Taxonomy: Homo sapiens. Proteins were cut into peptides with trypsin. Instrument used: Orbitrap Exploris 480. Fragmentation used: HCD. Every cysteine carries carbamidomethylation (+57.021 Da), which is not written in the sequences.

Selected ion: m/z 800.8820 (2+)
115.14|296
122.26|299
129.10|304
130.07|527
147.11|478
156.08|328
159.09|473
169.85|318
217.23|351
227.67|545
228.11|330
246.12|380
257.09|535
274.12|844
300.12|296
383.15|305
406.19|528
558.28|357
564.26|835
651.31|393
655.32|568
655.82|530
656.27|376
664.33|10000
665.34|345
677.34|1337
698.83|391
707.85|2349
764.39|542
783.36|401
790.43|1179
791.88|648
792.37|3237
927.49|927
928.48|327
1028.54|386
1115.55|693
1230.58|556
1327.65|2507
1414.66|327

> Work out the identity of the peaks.
147.11: y1
406.19: y4
564.26: y6
677.34: y7
790.43: y8
927.49: y9
1028.54: y10
1115.55: y11
558.28: y11^2
1230.58: y12
1327.65: y13
664.33: y13^2
1414.66: y14
707.85: y14^2
274.12: b2
129.10: y1-H2O
655.32: y13-H2O^2
655.82: y13-NH3^2
698.83: y14-H2O^2
656.27: b6-H2O
246.12: a2
791.88: prec-H2O^2
792.37: prec-NH3^2
300.12: internal-SPD
651.31: internal-PDSTHL
159.09: imm W

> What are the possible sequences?
#1 WSPDSTHLLSASGDK	99%

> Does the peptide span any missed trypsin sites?
No missed cleavages.

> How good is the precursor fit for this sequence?
Theoretical m/z 800.8837; mass error -2.2 ppm.

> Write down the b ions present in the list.
b2.